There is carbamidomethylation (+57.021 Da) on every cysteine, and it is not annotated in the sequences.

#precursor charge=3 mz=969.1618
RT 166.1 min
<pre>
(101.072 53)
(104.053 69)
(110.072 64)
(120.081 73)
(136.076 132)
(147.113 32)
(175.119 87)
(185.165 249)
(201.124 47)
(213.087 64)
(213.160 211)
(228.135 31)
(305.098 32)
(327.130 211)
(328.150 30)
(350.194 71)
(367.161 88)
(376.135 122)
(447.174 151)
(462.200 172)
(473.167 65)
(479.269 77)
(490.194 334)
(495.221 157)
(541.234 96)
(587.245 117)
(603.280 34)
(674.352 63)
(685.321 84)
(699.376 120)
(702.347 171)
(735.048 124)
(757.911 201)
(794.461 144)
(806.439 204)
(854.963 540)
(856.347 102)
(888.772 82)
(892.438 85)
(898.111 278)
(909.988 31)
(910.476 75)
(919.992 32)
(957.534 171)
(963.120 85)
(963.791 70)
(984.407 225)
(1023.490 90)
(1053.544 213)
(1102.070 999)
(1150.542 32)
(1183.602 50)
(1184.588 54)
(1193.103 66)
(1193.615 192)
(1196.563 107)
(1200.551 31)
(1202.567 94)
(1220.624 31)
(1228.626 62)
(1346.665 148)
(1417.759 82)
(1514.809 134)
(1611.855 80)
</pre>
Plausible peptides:
- LVPDNYPPGDQPPPPSYIYGAQHLLR as its M+1 isotope [0.90]
PTMs: none
Elemental formula: C135H198N34O38
Theoretical neutral mass: 2903.4606 Da
Intensity explained: 68%
Bonds covered: 11 of 25
Precursor neutral mass: 2904.464 Da (M+1 peak)
Residues whose order the peaks leave open: L1-V2, P3-N5, P8-Q11, P15-I18, G20-L25
Peaks accounted for:
imm(Q): 101.072
imm(H): 110.072
imm(Y): 136.076
y1: 175.119
a2: 185.165
internal PD: 213.087
b2: 213.160
internal PDN: 327.130
internal PPGD: 367.161
y8^2: 479.269
internal PDNY: 490.194
internal PPGDQ: 495.221
internal PDNYP: 587.245
a6: 674.352
b6-NH3: 685.321
b6: 702.347
y13^2: 757.911
y7: 794.461
y14^2: 806.439
y15^2: 854.963
y24^3: 898.111
y16-H2O^2: 909.988
y16-NH3^2: 910.476
y8: 957.534
y19^2: 1053.544
y20^2: 1102.070
y21^2: 1183.602
b11: 1196.563
y24^2: 1346.665
y12: 1417.759
y13: 1514.809
y14: 1611.855

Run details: Organism of origin: Homo sapiens. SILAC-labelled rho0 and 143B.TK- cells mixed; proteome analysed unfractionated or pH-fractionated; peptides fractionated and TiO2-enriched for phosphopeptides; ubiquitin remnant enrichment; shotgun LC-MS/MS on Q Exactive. Digestion of the proteins employed trypsin. Ions fragmented via HCD.